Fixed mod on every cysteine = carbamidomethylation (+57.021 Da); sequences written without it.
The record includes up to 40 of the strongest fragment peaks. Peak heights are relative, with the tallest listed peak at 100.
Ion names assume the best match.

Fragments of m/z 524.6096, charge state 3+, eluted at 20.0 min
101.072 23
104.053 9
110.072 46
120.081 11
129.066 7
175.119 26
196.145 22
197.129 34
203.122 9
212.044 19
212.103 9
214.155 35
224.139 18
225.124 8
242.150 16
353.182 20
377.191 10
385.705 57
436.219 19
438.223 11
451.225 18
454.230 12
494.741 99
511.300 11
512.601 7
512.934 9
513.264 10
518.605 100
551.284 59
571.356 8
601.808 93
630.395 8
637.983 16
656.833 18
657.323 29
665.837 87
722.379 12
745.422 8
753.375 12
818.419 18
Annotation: y_1 at 175.119, y_8(2+) at 385.705, y_9(2+) at 451.225, y_10(2+) at 494.741, y_11(2+) at 551.284, y_12(2+) at 601.808, y_13(2+) at 665.837, y_14(2+) at 722.379, b_2 at 242.150, y_8-17 at 753.375, y_8-17(2+) at 377.191, y_13-18(2+) at 656.833, y_13-17(2+) at 657.323, b_2-18 at 224.139, b_2-17 at 225.124, b_3-17 at 353.182, b_4-17 at 454.230, a_1 at 101.072, a_2 at 214.155, p-18(3+) at 518.605, internal PGG at 212.103, M immonium at 104.053
Proposed peptides:
  QLQTLSMPGGGGNRR, 99%
PTMs: none
Elemental formula: C63H110N24O21S
Error: +4.6 ppm
Bonds covered: 8 of 14
Protein's organism: Homo sapiens
Precursor neutral mass: 1570.807 Da
Order taken from the database: P8-R14

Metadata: Sample: Homo sapiens. Sample conditions: strain: U2OS; material: cells; method: Q Exactive HF; fraction: F6. Digestion enzyme: trypsin. Acquired with HCD fragmentation.